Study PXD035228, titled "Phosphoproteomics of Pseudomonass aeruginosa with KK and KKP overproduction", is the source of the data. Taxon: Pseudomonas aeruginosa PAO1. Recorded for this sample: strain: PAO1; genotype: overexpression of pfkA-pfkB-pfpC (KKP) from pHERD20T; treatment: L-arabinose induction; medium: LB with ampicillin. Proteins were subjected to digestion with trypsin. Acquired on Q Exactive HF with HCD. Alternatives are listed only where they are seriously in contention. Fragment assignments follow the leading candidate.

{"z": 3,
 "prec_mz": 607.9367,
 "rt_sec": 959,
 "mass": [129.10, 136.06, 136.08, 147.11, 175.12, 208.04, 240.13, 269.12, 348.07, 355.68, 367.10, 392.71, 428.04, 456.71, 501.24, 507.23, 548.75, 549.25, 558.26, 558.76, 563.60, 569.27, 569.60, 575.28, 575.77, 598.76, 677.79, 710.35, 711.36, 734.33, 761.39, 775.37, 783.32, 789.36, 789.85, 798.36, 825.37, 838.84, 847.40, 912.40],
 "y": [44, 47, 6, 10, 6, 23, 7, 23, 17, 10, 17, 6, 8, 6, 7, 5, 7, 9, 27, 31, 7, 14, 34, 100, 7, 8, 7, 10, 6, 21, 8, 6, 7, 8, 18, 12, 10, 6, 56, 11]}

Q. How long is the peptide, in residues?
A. 14 residues in total.

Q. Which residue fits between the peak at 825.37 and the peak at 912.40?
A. Spacing 87.03 -> serine (S), residue mass 87.03.

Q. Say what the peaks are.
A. 129.10 [y1-H2O], 136.08 [imm Y], 147.11 [y1], 240.13 [b2-NH3], 355.68 [y5²⁺], 456.71 [y7²⁺], 507.23 [y8²⁺], 548.75 [y9-H3PO4²⁺], 549.25 [y9-H3PO4²⁺ 13C], 575.28 [precursor-H3PO4³⁺], 677.79 [y11-H3PO4²⁺], 710.35 [y5], 734.33 [y12-H3PO4²⁺], 783.32 [y12²⁺], 789.36 [b13-H3PO4²⁺], 798.36 [y13-H3PO4²⁺], 825.37 [y6], 838.84 [y13-NH3²⁺], 912.40 [y7]

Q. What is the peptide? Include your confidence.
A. KQIEET(ph)TSDYDREK
Match probability: 0.90
Other possibilities: KQIEETT(ph)SDYDREK (confidence 0.05)

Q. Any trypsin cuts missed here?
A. 2 altogether: after K1 and R12.